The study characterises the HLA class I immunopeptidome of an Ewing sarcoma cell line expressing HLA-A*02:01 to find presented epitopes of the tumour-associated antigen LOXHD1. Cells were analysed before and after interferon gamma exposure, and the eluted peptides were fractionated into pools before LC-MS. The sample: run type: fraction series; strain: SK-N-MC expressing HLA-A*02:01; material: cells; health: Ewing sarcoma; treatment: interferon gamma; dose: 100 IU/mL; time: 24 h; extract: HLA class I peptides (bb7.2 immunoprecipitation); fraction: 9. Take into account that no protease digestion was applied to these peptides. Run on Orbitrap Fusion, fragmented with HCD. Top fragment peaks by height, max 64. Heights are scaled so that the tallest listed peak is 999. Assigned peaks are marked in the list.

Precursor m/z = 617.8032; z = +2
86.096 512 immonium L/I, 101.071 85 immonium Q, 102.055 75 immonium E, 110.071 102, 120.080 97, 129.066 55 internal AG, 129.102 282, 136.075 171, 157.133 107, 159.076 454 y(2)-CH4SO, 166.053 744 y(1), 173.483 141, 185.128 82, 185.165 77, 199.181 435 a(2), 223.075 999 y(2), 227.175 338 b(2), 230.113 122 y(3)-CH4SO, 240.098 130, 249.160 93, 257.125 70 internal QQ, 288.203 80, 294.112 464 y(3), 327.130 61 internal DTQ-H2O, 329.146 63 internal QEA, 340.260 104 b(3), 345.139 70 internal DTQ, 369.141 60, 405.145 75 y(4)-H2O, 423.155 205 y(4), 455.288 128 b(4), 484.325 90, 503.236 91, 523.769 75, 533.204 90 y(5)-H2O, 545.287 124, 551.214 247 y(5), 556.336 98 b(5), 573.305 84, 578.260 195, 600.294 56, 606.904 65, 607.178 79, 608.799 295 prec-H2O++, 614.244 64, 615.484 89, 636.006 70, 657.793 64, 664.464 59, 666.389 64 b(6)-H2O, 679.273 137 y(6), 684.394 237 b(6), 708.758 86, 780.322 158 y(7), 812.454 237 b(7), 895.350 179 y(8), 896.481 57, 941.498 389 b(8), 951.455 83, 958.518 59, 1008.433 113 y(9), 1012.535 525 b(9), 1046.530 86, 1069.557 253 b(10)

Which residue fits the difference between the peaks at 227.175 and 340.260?
The residue mass of leucine or isoleucine (L/I) is 113.084, which matches the gap of 113.085.

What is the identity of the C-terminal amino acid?
Methionine, i.e. M.

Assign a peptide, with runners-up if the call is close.
  LLLDTQQEAGM(ox) (confident)

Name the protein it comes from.
Pre-rRNA-processing protein TSR1 homolog (TSR1, Q2NL82), residues 221 to 231.